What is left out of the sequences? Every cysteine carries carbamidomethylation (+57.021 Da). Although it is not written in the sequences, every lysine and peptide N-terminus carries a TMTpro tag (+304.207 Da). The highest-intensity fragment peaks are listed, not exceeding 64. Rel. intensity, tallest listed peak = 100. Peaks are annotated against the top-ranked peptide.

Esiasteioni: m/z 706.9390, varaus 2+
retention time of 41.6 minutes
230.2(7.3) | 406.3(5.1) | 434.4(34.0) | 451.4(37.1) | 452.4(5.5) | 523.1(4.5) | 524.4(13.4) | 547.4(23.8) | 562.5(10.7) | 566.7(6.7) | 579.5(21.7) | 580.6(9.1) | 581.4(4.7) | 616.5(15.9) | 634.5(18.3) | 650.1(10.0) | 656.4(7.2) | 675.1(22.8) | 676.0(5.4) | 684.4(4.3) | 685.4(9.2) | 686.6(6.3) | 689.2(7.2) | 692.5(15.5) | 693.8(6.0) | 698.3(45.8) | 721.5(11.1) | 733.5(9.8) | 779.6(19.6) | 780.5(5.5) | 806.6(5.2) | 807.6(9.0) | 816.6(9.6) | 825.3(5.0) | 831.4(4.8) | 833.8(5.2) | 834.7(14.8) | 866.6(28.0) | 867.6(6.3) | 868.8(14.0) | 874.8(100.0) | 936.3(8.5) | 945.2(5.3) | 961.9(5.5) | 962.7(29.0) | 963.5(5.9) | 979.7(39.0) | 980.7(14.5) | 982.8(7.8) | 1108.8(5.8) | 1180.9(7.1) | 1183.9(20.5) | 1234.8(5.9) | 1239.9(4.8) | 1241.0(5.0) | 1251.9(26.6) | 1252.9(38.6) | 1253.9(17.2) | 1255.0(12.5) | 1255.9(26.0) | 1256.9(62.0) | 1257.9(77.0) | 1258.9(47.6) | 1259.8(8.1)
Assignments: y1 (451.4); y2 (579.5); y3 (692.5); y4 (779.6); y5 (866.6); y6 (979.7); b1 (434.4); b2 (547.4); b3 (634.5); b4 (721.5); b5 (834.7); b6 (962.7); y2-NH3 (562.5); b3-H2O (616.5); b5-H2O (816.6); a1 (406.3); a5 (806.6); prec-H2O++ (698.3); y1 M+1 (452.4); y2 M+1 (580.6); y4 M+1 (780.5); y5 M+1 (867.6); b6 M+1 (963.5); y6 M+1 (980.7)
Proposed sequence: ELSSLQK
Confidence: near certain
Mods: only the fixed ones
Calculated monoisotopic mass: 1411.8532 Da
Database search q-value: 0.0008
Protein: Centrosomal protein of 44 kDa (CEP44, Q9C0F1)
Position in protein: 122-128
Observed mass: 1411.863 Da

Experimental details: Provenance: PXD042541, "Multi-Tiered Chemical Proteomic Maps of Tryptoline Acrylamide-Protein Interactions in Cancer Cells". The sample analysed here came from Homo sapiens. Sample conditions: strain: Ramos; material: cells. Cleaved with trypsin. Note that fragmentation was by CID. Fragment m/z values are accurate only to about 0.5.